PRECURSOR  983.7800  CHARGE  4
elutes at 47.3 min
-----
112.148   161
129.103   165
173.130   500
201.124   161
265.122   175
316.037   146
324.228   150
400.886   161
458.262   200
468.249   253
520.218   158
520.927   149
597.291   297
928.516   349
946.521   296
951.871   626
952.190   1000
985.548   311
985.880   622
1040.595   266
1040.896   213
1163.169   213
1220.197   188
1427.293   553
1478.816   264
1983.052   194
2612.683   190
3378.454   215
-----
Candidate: TVDGLESLYTPDGFLNMDLAKLLALQGKPTQVQEVK [60%]
Precursor neutral mass: 3931.091 Da
Interpreted peaks: 928.516 [y8], 1427.293 [y26²⁺], 951.871 [y26³⁺], 985.548 [y27³⁺], 201.124 [b2], 129.103 [y1-H2O], 468.249 [b5-H2O], 597.291 [b6-H2O], 173.130 [a2], 985.880 [y27³⁺+i]

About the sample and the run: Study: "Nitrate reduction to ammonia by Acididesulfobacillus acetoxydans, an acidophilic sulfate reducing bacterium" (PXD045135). The sample originates from Acididesulfobacillus acetoxydans. The sample: strain: DSM 29876; material: cells; medium: anoxic basal medium with glycerol and yeast extract; time: mid-exponential phase; treatment: nitrate as electron acceptor (20 mM nitrate). Protease for the digest: trypsin. Measured on Orbitrap Exploris 480 (HCD).